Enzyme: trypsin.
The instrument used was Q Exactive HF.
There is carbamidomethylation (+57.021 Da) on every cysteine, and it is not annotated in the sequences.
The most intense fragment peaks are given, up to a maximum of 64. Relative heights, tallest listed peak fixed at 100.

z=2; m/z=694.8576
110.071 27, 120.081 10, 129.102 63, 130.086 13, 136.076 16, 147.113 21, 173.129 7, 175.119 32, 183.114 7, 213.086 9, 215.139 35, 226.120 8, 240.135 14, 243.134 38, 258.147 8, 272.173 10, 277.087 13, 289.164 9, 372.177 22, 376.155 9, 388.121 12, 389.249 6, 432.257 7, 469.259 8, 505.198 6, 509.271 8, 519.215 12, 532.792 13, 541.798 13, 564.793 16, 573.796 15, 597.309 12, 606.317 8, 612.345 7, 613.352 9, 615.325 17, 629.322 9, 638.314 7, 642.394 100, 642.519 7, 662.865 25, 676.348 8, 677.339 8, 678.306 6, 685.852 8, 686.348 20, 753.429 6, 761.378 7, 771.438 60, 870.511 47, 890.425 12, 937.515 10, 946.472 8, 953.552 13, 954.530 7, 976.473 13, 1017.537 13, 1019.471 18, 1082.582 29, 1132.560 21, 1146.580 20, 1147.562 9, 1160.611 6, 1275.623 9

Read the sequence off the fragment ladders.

The 2+ precursor ion, m/z 694.8576, has neutral mass 1387.701 Da.

In the y series, reading runs from the C-terminus and begins at water plus a proton (19.018):
y1 147.113: +128.095 = K
y3 432.257: +285.144 = a gap (could be E + R, or V + W, in either order)
y5 642.394: +210.137 = a gap (could be L/I + P, in either order)
y6 771.438: +129.044 = E
y7 870.511: +99.073 = V
y8 1017.537: +147.026 = M(+15.99)
y9 1146.580: +129.043 = E
y10 1275.623: +129.043 = E
What remains between the final y ion and the whole peptide (MH+)? 113.08 = L/I

b series from the N-terminal end, starting value H+ (1.007):
b2 243.134: +242.127 = a gap (could be E + L/I, or K + N, in either order)
b3 372.177: +129.043 = E
b4 519.215: +147.038 = M(+15.99)

Sequence with mass gaps: LEEM[Oxidation]VE<gap 210.137><gap 285.144>K. L is written for L/I.

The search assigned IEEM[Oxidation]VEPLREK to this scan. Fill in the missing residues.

- PL: calculated 210.137, observed 210.137
- RE: calculated 285.144, observed 285.144
Its calculated mass is 1387.702 Da, and the precursor gives 1387.701.

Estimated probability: 0.99
Annotation: 642.394 (y5); 129.102 (y1-H2O); 771.438 (y6); 870.511 (y7); 243.134 (b2); 215.139 (a2); 1082.582 (y9-CH4SO); 372.177 (b3); 147.113 (y1); 686.348 (precursor-NH3(2+)); 1146.580 (y9); 564.793 (y9-H2O(2+)); 573.796 (y9(2+)); 1017.537 (y8); 130.086 (y1-NH3); 541.798 (y9-CH4SO(2+)); 277.087 (internal EM[Oxidation]); 519.215 (b4); 1275.623 (y10); 376.155 (internal EM[Oxidation]V); 509.271 (y8(2+)); 258.147 (y2-H2O); 606.317 (y10-CH4SO(2+)); 685.852 (precursor-H2O(2+)); 638.314 (y10(2+)); 432.257 (y3); 505.198 (internal EEM[Oxidation]V); 753.429 (y6-H2O)